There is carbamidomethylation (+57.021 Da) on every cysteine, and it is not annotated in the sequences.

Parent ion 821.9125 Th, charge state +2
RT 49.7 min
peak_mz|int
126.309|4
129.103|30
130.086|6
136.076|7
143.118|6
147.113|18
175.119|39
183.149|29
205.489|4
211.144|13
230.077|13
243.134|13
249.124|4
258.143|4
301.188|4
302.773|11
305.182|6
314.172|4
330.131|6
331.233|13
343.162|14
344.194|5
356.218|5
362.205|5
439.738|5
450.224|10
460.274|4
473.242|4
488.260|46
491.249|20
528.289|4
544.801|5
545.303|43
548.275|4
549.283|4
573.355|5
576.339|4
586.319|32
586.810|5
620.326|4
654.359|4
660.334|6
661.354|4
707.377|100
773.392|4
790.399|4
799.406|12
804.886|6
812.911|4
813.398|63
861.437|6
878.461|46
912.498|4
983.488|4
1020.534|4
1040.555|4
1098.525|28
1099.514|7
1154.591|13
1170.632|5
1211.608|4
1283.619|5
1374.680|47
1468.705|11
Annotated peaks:
175.119 → y1 +R
545.303 → y4 +IQE
660.334 → y5 +D
586.319 → y9²⁺
707.377 → y11²⁺ +LE
230.077 → b2 +ND
343.162 → b3 +L
983.488 → b8
1098.525 → b9 +D
1211.608 → b10 +I
1468.705 → b12 +QE
799.406 → y6-NH3
912.498 → y7-NH3
1040.555 → y8-NH3
1154.591 → y9-NH3
1283.619 → y10-NH3
812.911 → prec-H2O²⁺
813.398 → prec-NH3²⁺
243.134 → int. LE
First choice: NDLENQLRDIQER
Reliability: firm
Calculated monoisotopic mass: 1641.8071 Da
Matched intensity: 48%
Backbone bonds with an ion: 7 of 12
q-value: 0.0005
Measured neutral mass: 1641.810 Da

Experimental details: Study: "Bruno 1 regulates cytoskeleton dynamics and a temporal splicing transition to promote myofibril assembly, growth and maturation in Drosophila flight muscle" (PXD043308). The origin of the sample is Drosophila melanogaster. Experimental condition: material: flight muscle. Enzymatic digestion was performed using trypsin. Fragment spectra were generated by HCD and measured on Q Exactive HF.